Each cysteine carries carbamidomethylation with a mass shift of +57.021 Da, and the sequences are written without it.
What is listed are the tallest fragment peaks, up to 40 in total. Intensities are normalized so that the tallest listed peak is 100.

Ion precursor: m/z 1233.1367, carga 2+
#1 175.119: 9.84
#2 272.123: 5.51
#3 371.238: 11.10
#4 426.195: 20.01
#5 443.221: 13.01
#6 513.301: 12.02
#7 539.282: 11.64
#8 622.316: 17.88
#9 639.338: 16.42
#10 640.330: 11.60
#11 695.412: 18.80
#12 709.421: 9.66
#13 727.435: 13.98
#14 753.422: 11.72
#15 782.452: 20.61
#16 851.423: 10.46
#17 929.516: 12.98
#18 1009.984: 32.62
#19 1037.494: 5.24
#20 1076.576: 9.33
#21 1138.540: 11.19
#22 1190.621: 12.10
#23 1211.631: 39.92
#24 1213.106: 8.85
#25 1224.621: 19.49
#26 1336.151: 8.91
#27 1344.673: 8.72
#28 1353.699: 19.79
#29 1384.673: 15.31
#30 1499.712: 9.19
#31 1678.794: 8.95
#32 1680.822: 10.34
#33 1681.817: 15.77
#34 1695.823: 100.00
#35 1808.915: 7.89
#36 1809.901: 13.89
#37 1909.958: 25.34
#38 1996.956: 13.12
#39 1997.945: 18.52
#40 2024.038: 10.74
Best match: (carb)-N(deam)GVKITLPVDFVTADKFDENAK, probability 90%
Molecular formula: C110H173N27O37
Error: +4.2 ppm
Share of listed intensity explained: 52%
Source protein: Phosphoglycerate kinase 1 (PGK1, P00558)
Position in protein: 276-297
Organism: Homo sapiens
Identified fragments: 851.423 is y7 | 1037.494 is y9 | 1138.540 is y10 | 1384.673 is y12 | 1499.712 is y13 | 1695.823 is y15 | 1808.915 is y16 | 1909.958 is y17 | 443.221 is b4 | 1678.794 is y15-NH3 | 426.195 is b4-NH3 | 539.282 is b5-NH3 | 639.338 is b6-H2O | 640.330 is b6-NH3 | 753.422 is b7-NH3 | 1211.631 is b11-NH3 | 1224.621 is p-NH3²⁺

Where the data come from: This sample is of Homo sapiens origin. The sample: strain: LoVo. The digest was prepared with trypsin. Fragmentation technique: HCD.